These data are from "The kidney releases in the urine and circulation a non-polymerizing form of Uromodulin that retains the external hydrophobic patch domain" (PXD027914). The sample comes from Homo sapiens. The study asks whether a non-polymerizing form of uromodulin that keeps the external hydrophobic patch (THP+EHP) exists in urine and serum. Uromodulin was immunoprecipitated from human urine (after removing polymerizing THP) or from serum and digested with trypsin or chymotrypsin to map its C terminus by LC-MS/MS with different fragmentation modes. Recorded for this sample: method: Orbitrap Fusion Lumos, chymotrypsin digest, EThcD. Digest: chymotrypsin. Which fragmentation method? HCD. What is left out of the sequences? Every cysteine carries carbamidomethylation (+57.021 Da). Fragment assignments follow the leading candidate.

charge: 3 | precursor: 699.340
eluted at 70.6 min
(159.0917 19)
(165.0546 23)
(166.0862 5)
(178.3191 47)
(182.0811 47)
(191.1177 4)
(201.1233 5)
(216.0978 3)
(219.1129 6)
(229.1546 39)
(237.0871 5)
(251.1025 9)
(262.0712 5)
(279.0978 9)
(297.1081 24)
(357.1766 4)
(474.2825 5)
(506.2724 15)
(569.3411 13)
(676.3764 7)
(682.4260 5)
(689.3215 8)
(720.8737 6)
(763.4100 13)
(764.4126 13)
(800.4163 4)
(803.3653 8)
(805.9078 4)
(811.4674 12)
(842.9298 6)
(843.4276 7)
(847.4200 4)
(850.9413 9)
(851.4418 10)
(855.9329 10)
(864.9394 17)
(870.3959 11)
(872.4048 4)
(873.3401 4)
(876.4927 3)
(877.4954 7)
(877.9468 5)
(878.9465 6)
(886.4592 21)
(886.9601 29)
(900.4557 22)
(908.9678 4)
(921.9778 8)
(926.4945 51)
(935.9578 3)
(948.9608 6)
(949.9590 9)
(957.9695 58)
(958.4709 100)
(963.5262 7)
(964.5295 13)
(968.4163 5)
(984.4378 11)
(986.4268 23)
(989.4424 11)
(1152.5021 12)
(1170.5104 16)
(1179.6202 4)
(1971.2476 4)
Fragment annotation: {"imm W": 159.0917, "y1": 182.0811, "y2-H2O": 279.0978, "y2": 297.1081, "b5": 569.3411, "b6": 682.4260, "b14-NH3^2+": 805.9078, "b7": 811.4674, "b15-H2O^2+": 855.9329, "b15^2+": 864.9394, "y8": 870.3959, "b16^2+": 900.4557, "b8": 926.4945, "b17-H2O^2+": 948.9608, "b17^2+": 957.9695, "b17^2+ iso1": 958.4709, "y9": 984.4378, "y10-H2O": 1152.5021, "y10": 1170.5104}
Likeliest peptide: ALRVELEDWNGRTSTADY, probability 99%
Chemical formula: C90H138N26O32
Monoisotopic mass: 2094.9970 Da
Intensity explained: 50%
Cleavages seen: 9 of 17
Source protein: Fibrinogen gamma chain (FGG, P02679)
Position in protein: 271-288
Taxon: Homo sapiens
Neutral mass: 2094.998 Da